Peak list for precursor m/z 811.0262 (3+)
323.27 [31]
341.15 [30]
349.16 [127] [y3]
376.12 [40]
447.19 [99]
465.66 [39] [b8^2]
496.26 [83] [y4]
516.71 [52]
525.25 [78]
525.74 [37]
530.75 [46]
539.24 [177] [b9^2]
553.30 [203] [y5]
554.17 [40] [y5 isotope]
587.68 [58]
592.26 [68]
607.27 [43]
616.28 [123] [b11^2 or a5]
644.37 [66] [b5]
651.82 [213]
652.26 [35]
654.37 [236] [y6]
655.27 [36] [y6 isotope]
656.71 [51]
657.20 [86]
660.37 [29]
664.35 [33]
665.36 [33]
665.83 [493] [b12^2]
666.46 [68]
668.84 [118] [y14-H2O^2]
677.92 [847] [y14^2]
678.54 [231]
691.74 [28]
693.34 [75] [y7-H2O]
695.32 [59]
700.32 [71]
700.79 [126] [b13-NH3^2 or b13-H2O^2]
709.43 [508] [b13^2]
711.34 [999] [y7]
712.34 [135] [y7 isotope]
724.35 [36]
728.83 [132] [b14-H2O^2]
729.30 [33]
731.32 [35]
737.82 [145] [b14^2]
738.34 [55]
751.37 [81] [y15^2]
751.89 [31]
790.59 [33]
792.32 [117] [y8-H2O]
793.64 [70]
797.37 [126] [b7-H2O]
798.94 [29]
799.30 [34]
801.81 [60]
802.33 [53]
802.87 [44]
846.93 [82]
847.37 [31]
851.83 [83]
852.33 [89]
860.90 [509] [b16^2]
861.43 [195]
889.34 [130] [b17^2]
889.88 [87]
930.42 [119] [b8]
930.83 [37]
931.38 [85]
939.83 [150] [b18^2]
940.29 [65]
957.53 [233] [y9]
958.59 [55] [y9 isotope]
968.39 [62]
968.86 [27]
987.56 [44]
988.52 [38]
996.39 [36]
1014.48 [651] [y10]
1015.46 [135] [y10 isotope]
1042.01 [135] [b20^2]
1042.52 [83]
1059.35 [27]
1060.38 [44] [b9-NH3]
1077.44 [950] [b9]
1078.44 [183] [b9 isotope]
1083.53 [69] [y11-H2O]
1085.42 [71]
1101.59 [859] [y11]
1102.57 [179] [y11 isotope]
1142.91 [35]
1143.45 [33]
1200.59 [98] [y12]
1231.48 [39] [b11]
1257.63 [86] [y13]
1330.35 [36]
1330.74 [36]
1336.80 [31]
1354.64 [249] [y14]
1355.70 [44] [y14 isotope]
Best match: FAQHC[+57.0215]GNDFPGVSGFVGTGFSDK, probability 0.99
Modified residues: carbamidomethylation on C5
Monoisotopic mass: 2430.0699 Da
Mass error: -5.4 ppm
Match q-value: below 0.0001
Neutral mass: 2430.057 Da
Residues the ladder does not order: F1-C5, G6-D8, F15-V16, S21-K23

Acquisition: The specimen is from Prymnesium parvum. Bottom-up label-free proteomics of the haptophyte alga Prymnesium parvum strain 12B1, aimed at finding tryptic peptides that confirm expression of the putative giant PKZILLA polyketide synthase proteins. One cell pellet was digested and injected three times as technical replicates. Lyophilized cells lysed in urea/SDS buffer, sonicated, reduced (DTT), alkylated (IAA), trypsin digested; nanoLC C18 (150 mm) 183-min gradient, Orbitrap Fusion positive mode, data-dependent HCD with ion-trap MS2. The sample was digested using trypsin. Instrument and fragmentation method: Orbitrap Fusion, CID. Fragments were measured at unit resolution, so match them within 0.5 m/z.